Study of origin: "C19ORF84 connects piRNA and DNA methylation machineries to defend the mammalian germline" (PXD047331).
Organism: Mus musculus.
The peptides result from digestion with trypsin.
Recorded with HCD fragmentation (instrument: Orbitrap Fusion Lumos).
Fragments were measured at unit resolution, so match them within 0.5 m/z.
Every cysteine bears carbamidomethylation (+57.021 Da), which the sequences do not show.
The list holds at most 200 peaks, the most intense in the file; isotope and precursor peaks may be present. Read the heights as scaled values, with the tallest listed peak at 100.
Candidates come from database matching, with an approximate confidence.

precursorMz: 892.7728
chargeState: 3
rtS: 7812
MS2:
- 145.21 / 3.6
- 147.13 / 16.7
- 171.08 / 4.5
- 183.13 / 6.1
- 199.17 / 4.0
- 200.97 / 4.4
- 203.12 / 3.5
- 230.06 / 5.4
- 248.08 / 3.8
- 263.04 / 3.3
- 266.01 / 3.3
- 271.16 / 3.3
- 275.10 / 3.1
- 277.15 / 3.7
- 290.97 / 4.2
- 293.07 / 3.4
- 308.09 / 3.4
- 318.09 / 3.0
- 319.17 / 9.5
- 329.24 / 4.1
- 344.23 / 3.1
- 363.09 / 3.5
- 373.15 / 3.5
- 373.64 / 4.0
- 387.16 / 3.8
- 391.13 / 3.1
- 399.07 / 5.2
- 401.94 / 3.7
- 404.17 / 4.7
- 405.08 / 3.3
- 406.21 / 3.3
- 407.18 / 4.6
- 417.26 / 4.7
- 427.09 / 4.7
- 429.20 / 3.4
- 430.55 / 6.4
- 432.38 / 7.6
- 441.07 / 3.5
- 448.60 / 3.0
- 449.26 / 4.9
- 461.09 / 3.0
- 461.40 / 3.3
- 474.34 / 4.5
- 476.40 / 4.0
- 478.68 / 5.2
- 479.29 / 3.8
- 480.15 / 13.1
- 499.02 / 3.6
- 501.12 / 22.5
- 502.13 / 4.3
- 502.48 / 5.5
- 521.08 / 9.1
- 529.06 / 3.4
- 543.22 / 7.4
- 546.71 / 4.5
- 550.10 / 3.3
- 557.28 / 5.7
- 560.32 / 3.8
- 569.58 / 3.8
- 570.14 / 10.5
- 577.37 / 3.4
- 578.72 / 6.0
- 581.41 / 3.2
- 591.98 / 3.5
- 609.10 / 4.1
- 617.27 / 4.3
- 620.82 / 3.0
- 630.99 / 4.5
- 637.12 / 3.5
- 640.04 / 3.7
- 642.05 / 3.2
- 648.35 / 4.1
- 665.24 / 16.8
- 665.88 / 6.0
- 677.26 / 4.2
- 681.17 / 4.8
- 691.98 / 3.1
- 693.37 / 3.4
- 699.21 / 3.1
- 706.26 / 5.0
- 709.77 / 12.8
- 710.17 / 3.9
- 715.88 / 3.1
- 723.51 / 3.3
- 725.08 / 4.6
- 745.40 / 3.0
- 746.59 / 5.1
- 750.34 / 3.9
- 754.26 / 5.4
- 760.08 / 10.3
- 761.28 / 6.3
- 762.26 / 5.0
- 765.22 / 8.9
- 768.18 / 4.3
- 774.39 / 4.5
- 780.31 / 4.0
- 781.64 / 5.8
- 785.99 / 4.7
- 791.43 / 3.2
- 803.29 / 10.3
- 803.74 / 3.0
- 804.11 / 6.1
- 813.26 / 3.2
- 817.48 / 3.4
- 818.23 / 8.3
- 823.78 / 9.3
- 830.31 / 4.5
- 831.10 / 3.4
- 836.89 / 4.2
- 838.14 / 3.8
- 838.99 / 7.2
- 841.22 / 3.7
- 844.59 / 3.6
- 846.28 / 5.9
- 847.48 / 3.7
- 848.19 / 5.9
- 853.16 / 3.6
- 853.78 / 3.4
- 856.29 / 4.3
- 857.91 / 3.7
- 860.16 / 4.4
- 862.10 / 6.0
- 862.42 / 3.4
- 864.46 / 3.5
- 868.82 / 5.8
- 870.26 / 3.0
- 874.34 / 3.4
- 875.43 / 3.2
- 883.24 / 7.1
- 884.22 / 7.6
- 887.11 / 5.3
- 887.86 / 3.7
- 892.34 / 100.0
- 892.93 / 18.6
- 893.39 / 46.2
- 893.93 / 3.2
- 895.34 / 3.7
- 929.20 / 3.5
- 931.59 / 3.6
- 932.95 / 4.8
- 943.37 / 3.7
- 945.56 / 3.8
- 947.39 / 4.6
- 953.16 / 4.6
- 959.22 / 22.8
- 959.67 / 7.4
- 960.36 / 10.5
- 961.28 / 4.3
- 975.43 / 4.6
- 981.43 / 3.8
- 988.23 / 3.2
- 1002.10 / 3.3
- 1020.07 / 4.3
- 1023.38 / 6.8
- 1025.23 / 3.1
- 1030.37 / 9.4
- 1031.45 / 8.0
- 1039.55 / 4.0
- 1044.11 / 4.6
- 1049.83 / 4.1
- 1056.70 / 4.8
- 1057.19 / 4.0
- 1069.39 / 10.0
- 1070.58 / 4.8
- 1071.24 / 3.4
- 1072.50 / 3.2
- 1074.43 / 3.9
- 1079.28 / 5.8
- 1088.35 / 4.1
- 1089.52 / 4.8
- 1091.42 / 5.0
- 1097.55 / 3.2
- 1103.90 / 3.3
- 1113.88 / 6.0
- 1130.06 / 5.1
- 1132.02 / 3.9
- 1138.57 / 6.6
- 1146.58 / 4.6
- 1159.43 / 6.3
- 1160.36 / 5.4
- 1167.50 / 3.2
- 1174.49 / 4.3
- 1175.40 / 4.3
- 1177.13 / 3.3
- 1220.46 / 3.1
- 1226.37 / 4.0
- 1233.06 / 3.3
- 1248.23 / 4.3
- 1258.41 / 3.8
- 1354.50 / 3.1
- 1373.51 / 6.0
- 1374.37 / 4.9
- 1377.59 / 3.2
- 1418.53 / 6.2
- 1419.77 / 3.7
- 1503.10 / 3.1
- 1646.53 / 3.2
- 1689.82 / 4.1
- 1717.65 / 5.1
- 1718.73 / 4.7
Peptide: LDGHELPPPISFDVEAPTM(ox)LPPCK 0.99
Calculated mass: 2675.2975 Da; Cleavages seen: 11 of 23; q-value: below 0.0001; Protein: Nuclear RNA export factor 1 (Nxf1, Q99JX7); Protein's organism: Mus musculus; Observed mass: 2675.297 Da
Interpreted peaks: y1+ = 147.13; y3+ = 404.17; y4+ = 501.12; y7+ = 862.42; y8+ = 959.22; y8++ = 480.15; y9+ = 1030.37; y10+ = 1159.43; y11+ = 1258.41; y12+ = 1373.51; b6+ = 665.24; b10+ = 1069.39; b13+ = 1418.53; b13++ = 709.77; b15++ = 823.78; b16+ = 1717.65; a2+ = 200.97; y4+ isotope = 502.13; b10+ isotope = 1070.58; y10+ isotope = 1160.36; y12+ isotope = 1374.37; b16+ isotope = 1718.73